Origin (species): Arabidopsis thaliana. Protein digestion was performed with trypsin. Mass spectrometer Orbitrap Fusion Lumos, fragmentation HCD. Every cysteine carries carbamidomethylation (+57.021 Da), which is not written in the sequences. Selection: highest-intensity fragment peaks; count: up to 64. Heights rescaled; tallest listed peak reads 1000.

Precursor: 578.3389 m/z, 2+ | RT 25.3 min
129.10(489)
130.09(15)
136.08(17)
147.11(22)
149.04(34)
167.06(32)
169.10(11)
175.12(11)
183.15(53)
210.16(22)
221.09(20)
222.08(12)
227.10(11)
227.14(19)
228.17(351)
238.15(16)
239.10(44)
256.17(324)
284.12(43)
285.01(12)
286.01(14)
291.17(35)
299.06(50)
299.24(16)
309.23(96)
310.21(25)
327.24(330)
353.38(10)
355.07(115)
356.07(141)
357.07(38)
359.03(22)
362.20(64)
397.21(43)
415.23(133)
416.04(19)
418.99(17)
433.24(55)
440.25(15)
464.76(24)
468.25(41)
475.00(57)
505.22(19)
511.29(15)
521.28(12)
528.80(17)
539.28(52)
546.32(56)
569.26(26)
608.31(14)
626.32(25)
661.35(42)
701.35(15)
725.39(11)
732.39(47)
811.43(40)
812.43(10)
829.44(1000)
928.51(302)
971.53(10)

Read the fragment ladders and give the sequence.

The precursor m/z of 578.3389 at charge 2+ translates to a neutral mass of 1154.663 Da.

Starting from water plus a proton (19.018), the y series reads from the C-terminus:
y1 147.11: +128.09 = K
y3 291.17: +144.06 = a mass that would fit G + S
y4 362.20: +71.03 = A
y5 433.24: +71.04 = A
y6 546.32: +113.08 = L/I
y7 661.35: +115.03 = D
y8 732.39: +71.04 = A
y9 829.44: +97.05 = P
y10 928.51: +99.07 = V
From the last y ion to the whole peptide (MH+): 227.16 = a mass that would fit K + V

For the b series, read from the N-terminus and start from a proton (1.007):
b2 228.17: +227.16 = a mass that would fit K + V
b3 327.24: +99.07 = V

These singly charged ions give only part of the sequence: [227.16 Da]VPADLAA[144.06 Da]K. Mass does not tell L from I, so L stands for either.

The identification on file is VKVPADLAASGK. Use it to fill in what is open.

VK accounts for the 227.16 gap (calc. 227.163).
SG accounts for the 144.06 gap (calc. 144.053).
Total: 1154.666 Da calculated, 1154.663 Da from the precursor.

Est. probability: 99%
Fragment annotation:
147.11	y1 +K
291.17	y3 +SG
362.20	y4 +A
433.24	y5 +A
546.32	y6 +L
661.35	y7 +D
732.39	y8 +A
829.44	y9 +P
415.23	y9++
928.51	y10 +V
464.76	y10++
528.80	y11++ +K
228.17	b2 +VK
327.24	b3 +V
129.10	y1-H2O
130.09	y1-NH3
811.43	y9-H2O
210.16	b2-H2O
309.23	b3-H2O
310.21	b3-NH3
299.24	a3
169.10	PA internal
256.17	LAA internal
284.12	PAD internal
397.21	PADL internal
468.25	PADLA internal
539.28	PADLAA internal